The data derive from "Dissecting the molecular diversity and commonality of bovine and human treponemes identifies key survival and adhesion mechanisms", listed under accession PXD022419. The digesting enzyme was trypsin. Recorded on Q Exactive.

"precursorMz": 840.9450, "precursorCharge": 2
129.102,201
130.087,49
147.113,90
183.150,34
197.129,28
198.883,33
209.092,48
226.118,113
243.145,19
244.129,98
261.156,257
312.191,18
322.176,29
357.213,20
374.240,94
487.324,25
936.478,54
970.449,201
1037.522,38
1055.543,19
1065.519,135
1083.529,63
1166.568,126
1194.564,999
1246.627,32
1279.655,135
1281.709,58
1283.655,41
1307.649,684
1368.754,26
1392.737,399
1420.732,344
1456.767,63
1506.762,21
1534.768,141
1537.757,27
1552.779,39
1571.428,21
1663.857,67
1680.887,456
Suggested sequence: (pyro)-QIPLTERDEEIINK [99%]
Molecular formula: C73H121N19O26
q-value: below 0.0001
From protein: DNA-directed RNA polymerase subunit beta (rpoB, A0A0B7GX19)
Residues: 1156-1169
Observed mass: 1679.875 Da
Matched peaks:
129.102,201 y1-H2O
130.087,49 y1-NH3
147.113,90 y1
183.150,34 ?
197.129,28 a2
198.883,33 ?
209.092,48 ?
226.118,113 ?
243.145,19 y2-H2O
244.129,98 y2-NH3
261.156,257 y2
312.191,18 int. PLT
322.176,29 b3
357.213,20 y3-NH3
374.240,94 y3
487.324,25 y4
936.478,54 b8
970.449,201 ?
1037.522,38 a9
1055.543,19 ?
1065.519,135 b9
1083.529,63 ?
1166.568,126 a10
1194.564,999 b10
1246.627,32 y10
1279.655,135 a11
1281.709,58 ?
1283.655,41 ?
1307.649,684 b11
1368.754,26 ?
1392.737,399 a12
1420.732,344 b12
1456.767,63 y12
1506.762,21 ?
1534.768,141 b13
1537.757,27 ?
1552.779,39 ?
1571.428,21 ?
1663.857,67 ?
1680.887,456 parent